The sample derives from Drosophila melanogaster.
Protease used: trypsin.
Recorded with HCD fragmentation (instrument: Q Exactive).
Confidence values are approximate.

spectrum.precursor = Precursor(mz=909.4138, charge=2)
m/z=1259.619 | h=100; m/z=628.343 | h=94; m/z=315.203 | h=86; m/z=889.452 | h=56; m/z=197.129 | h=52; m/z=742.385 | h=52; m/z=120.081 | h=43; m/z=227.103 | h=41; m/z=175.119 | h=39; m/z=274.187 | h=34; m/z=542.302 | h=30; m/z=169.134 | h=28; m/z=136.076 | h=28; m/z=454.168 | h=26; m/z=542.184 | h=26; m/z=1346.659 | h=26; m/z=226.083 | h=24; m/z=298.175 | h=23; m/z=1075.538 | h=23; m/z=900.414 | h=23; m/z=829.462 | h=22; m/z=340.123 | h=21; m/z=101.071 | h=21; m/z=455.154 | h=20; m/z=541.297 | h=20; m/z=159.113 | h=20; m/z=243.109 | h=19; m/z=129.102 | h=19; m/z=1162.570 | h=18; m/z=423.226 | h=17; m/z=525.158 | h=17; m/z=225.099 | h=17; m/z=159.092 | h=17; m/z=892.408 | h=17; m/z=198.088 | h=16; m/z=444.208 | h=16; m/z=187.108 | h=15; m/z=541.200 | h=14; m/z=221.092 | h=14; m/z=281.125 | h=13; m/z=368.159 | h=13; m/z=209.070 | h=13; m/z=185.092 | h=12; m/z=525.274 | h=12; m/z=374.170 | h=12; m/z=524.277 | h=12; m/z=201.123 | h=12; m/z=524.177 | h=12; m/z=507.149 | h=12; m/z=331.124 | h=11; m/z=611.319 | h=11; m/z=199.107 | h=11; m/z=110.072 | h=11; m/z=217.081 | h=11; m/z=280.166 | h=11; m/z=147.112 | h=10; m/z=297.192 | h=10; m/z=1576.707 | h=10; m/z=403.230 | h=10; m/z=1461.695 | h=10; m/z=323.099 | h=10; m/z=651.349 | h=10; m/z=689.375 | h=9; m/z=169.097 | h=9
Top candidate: QNNDSPSWFNPQEVR - very strong
Modifications: none
Formula: C78H112N24O27
Theoretical neutral mass: 1816.8129 Da
Error: +0.1 ppm
Matched intensity: 51%
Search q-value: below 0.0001
Precursor neutral mass: 1816.813 Da
Stretches of unproven order: Q1-N2, N3-D4, P11-Q12
Ion assignments: {"a1+": 101.071, "F immonium": 120.081, "W immonium": 159.092, "y1+": 175.119, "int SP": 185.092, "b2-H2O+": 225.099, "b2-NH3+": 226.083, "b2+": 243.109, "y2+": 274.187, "b3-NH3+": 340.123, "y3+": 403.230, "b4-H2O+": 454.168, "b4-NH3+": 455.154, "b5-H2O+": 541.200, "b5-NH3+": 542.184, "y5-NH3+": 611.319, "y5+": 628.343, "y6+": 742.385, "y7+": 889.452, "p-H2O++": 900.414, "y8+": 1075.538, "y9+": 1162.570, "y10+": 1259.619, "y11+": 1346.659}